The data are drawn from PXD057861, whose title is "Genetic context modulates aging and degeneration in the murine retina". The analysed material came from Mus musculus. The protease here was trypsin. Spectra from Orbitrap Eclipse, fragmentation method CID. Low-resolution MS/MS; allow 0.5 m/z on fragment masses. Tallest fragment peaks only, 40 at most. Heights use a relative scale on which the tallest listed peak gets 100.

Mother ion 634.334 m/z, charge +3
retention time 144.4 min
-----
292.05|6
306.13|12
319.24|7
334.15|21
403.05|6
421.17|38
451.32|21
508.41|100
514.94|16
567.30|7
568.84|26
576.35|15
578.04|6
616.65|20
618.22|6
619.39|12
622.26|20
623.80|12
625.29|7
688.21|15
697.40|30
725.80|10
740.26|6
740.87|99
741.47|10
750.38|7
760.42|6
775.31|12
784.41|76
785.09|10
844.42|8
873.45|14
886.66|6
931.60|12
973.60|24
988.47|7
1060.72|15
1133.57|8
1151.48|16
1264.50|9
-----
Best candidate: [Acetyl]-SGFSPELIDYLEGK[TMTpro]
Certainty: confident, 99%
PTMs: acetylation on the N-terminus and a TMTpro tag on K14
Formula: C81[13C]7H134N16[15N]2O28
Share of listed intensity explained: 72%
Backbone bonds with an ion: 10 of 13
Species: Mus musculus
Residues whose order the peaks leave open: G2-F3, P5-L7
Fragment matches: [(306.13, "a3"), (319.24, "y3^2+"), (334.15, "b3"), (403.05, "b4-H2O"), (421.17, "b4"), (451.32, "y1"), (508.41, "y2"), (514.94, "y6^2+"), (567.30, "b10-H2O^2+"), (576.35, "b10^2+"), (623.80, "b11-H2O^2+"), (697.40, "b12^2+"), (725.80, "b13^2+"), (740.87, "y10^2+"), (750.38, "y4"), (760.42, "b7"), (784.41, "y11^2+"), (873.45, "b8"), (886.66, "y13^2+"), (988.47, "b9"), (1133.57, "b10-H2O"), (1151.48, "b10"), (1264.50, "b11")]